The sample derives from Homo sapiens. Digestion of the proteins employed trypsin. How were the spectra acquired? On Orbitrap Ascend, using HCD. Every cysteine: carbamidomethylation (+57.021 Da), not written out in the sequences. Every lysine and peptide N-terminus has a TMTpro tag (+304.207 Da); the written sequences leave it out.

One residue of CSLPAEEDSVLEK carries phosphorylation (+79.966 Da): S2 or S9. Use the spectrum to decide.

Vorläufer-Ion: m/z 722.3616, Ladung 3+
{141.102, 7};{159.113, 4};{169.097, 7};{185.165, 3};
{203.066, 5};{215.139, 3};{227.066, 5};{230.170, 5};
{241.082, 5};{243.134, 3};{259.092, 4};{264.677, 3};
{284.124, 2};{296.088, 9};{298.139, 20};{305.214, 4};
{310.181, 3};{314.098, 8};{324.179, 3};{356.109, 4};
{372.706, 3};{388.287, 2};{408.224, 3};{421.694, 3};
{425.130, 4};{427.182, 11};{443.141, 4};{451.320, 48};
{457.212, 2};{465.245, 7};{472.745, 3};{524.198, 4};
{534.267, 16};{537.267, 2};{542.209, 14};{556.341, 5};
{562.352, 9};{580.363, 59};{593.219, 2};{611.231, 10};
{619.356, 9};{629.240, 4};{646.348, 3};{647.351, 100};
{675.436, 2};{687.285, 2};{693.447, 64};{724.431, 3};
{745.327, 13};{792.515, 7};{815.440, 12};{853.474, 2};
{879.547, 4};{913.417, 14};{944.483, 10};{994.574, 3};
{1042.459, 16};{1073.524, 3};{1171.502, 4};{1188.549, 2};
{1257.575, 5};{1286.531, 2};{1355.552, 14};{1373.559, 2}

A fit to b3 at 745.327, b5 at 913.417 and b6 at 1042.459 is obtained with S2 and not with S9. Position of the modification: S2. Written out: CS(+79.97)LPAEEDSVLEK.

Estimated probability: 99%
Fragment annotation:
m/z 451.32: y1
m/z 580.36: y2
m/z 693.45: y3
m/z 792.52: y4
m/z 879.55: y5
m/z 994.57: y6
m/z 465.25: b1
m/z 745.33: b3
m/z 913.42: b5
m/z 1042.46: b6
m/z 1171.50: b7
m/z 1286.53: b8
m/z 1373.56: b9
m/z 562.35: y2-H2O
m/z 675.44: y3-H2O
m/z 534.27: b2-H3PO4
m/z 647.35: b3-H3PO4
m/z 815.44: b5-H3PO4
m/z 944.48: b6-H3PO4
m/z 1073.52: b7-H3PO4
m/z 1188.55: b8-H3PO4
m/z 1355.55: b9-H2O
m/z 141.10: internal PA-CO
m/z 169.10: internal PA
m/z 203.07: internal DS
m/z 215.14: internal LE-CO
m/z 241.08: internal EE-H2O
m/z 243.13: internal LE
m/z 259.09: internal EE
m/z 298.14: internal PAE
m/z 427.18: internal PAEE
m/z 542.21: internal PAEED
m/z 629.24: internal PAEEDS
m/z 305.21: intact tag